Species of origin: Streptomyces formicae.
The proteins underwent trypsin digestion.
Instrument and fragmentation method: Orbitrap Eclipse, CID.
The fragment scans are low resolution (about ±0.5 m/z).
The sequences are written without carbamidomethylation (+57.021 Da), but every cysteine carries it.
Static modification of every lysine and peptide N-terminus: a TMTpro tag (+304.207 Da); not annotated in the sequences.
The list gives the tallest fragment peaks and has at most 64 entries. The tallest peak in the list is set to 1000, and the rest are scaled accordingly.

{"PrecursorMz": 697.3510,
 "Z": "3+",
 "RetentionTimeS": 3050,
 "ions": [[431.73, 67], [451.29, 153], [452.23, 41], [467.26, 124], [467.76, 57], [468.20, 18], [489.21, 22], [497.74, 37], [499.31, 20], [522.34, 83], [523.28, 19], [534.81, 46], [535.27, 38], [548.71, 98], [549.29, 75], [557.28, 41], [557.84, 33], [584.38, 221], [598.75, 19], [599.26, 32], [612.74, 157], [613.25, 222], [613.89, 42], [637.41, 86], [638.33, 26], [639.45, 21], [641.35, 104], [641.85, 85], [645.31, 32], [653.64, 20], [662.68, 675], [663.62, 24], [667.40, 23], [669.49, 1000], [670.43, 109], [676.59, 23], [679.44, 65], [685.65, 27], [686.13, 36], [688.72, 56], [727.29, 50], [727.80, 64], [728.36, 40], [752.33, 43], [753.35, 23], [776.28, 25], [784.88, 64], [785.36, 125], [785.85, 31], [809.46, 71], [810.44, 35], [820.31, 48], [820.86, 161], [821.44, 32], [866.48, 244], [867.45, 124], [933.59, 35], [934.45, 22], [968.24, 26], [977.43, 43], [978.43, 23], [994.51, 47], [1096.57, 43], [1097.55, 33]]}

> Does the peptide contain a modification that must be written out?
None to report.

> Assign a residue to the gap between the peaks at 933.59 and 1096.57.
Difference 162.98, in line with tyrosine (Y) (residue mass 163.06).

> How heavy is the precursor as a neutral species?
Applying (m/z − 1.00728) × 3 yields 2089.031 Da.

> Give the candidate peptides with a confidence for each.
GHTFDAYQGGDDAK
How sure: 0.99
Other candidates: n/a

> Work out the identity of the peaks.
y1 = 451.29, y2 = 522.34, y3 = 637.41, y5 = 809.46, y6 = 866.48, y7 = 994.51, y7^2 = 497.74, b2 = 499.31, b6 = 933.59, b6^2 = 467.26, b7 = 1096.57, b7^2 = 548.71, b8^2 = 613.25, b9^2 = 641.35, b10^2 = 669.49, b12^2 = 784.88, b13^2 = 820.86, y1+i = 452.23, y2+i = 523.28, y3+i = 638.33, y5+i = 810.44, y6+i = 867.45, b6+i = 934.45, b7+i = 1097.55

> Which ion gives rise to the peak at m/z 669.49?
m/z 669.49 is identified as b10^2, representing the first 10 residues (GHTFDAYQGG), charge 2+.

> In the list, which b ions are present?
b2, b6, b7, b8, b9, b10, b12 and b13.

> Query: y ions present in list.
y1, y2, y3, y5, y6 and y7.

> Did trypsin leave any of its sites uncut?
No missed sites.